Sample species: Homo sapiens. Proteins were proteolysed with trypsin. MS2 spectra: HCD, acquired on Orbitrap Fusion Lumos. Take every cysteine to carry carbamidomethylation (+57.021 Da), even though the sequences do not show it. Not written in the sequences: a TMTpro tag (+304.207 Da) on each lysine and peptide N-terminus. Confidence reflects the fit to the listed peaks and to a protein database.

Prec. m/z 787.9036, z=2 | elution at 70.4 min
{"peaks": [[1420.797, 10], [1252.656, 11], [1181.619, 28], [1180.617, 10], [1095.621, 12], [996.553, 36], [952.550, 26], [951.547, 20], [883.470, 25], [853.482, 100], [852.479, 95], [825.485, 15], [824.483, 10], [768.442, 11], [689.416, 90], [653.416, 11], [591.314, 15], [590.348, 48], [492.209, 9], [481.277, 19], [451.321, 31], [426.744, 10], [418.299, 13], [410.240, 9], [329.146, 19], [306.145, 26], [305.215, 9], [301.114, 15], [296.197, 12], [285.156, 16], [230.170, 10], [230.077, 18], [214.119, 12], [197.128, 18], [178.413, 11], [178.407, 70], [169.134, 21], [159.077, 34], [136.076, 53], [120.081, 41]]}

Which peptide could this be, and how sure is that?
LGDVYVNDAFGT 99%

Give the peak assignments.
immonium F (120.081) | immonium Y (136.076) | y2-18 (159.077) | int(VN) (214.119) | int(ND) (230.077) | int(NDA) (301.114) | intact tag (305.215) | y3-18 (306.145) | int(VND) (329.146) | b1 (418.299) | y5-18 (492.209) | b3 (590.348) | b4 (689.416) | a5 (824.483) | b5 (852.479) | b5+i (853.482) | b6 (951.547) | b8 (1180.617)

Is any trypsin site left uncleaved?
Missed sites: 0.

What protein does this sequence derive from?
Phosphoglycerate kinase 1 (PGK1, P00558), residues 157 to 168 (shared; other genes: 1).

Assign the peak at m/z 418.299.
The signal at m/z 418.299 corresponds to b1, namely the first residue (L), charge 1+.